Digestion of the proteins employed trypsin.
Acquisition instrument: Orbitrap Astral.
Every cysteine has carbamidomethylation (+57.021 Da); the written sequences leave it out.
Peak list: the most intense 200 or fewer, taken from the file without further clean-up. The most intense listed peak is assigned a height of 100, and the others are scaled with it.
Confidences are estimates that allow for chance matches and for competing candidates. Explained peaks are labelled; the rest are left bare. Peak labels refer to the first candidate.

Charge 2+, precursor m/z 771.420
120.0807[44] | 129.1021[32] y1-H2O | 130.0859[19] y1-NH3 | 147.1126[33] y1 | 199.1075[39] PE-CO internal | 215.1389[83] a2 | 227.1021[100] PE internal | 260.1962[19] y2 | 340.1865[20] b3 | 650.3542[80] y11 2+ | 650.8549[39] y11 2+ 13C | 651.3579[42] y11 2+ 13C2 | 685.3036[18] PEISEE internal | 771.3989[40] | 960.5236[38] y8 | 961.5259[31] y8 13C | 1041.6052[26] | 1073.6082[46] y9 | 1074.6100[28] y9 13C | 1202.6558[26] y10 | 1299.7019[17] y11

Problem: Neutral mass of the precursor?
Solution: 1540.825 Da, which is the difference m/z − 1.00728 multiplied by 2.

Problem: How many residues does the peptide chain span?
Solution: 13 residues long.

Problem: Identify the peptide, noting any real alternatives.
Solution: EIPEISEEIIEIK [near certain, 99%]

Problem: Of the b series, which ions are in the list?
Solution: b3.

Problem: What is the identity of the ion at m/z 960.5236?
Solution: m/z 960.5236: y8, the last 8 residues (SEEIIEIK), charge 1+.

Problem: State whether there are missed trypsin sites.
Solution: No site was missed.

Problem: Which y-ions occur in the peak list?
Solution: y1, y2, y8, y9, y10 and y11.